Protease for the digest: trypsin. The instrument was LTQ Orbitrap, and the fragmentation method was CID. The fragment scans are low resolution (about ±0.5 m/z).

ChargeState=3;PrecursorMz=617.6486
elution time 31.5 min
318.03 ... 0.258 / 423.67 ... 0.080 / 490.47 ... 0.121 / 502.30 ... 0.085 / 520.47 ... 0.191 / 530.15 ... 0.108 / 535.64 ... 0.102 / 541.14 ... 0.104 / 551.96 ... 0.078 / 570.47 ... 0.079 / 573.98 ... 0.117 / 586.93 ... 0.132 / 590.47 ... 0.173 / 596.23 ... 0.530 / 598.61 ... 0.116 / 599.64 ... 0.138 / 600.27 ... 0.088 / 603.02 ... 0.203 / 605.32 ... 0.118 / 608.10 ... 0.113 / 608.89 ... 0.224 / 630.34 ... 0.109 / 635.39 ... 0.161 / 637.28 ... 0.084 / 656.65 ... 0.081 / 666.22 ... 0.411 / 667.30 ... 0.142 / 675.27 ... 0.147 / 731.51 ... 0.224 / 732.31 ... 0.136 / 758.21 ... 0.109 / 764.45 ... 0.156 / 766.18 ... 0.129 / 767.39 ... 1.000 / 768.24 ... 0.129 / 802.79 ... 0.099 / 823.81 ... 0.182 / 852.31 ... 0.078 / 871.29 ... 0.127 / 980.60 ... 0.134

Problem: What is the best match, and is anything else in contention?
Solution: M[Oxidation]GIALQKLSEEDPTFR
Conf.: very high

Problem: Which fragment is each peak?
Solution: y4 520.47, y5 +D 635.39, y6 +E 764.45, y8 +SE 980.60, y11^2 +QKL 675.27, y13^2 +AL 767.39, y15^2 +GI 852.31, b5 502.30, b6 +Q 630.34, b11^2 608.89, b12^2 +D 666.22, b3 or y5^2 318.03